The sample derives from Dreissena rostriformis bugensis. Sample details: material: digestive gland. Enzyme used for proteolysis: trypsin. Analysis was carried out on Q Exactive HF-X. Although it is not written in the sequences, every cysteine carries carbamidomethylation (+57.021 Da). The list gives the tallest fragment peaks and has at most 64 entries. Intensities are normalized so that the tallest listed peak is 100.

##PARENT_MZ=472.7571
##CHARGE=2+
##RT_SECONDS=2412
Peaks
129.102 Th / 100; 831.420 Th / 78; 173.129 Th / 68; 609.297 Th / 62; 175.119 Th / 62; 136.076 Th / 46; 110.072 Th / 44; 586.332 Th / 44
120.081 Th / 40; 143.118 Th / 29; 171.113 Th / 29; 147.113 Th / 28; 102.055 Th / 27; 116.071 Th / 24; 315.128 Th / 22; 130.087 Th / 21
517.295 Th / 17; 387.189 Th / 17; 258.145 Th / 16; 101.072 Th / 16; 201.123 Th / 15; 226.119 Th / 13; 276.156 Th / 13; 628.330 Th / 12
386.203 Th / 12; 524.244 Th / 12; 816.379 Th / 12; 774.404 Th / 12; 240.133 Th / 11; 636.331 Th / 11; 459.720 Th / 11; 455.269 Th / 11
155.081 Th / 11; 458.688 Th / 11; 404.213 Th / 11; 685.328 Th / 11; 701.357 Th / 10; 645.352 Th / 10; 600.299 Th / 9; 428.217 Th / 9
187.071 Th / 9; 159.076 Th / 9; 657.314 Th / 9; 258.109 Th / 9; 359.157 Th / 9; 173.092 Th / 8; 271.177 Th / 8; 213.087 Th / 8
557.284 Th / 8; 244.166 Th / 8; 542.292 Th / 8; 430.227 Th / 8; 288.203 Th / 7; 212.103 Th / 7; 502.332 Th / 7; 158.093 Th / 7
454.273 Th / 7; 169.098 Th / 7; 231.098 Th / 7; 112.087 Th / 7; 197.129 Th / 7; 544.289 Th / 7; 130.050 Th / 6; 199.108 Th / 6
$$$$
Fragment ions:
* 101.072 = immonium Q
* 102.055 = immonium E
* 129.102 = y(1)-H2O
* 130.087 = y(1)-NH3
* 143.118 = a(2)
* 147.113 = y(1)
* 171.113 = b(2)
* 258.145 = y(2)-H2O
* 276.156 = y(2)
* 315.128 = internal GEQ
* 386.203 = y(3)-H2O
* 387.189 = y(3)-NH3
* 404.213 = y(3)
* 428.217 = b(4)
* 517.295 = y(4)
* 628.330 = y(5)-NH3
* 645.352 = y(5)
* 774.404 = y(6)
* 831.420 = y(7)
Peptide matches:
- LGEQLQEK, probability 0.99
Mods: none
Molecular formula: C40H69N11O15
Backbone bonds with an ion: 7 of 7
Stretches of unproven order: none